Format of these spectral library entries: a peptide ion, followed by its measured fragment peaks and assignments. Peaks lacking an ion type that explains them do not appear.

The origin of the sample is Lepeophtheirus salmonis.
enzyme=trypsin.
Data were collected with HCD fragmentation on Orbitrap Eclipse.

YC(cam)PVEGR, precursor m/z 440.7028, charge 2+
133.043	2	C(cam) immonium
136.076	40	Y immonium
169.134	4	internal PV-CO
175.119	4	y1
197.128	1	internal PV
232.141	9	y2
279.156	9	y5²⁺
296.106	7	a2
324.101	11	b2
343.173	2	y3-H2O
344.157	4	y3-NH3
350.165	2	y6-H2O²⁺
359.172	4	y6²⁺
361.183	21	y3
460.251	7	y4
539.293	3	y5-H2O
540.280	4	y5-NH3
557.303	100	y5
717.334	3	y6
Probability correct: 0.99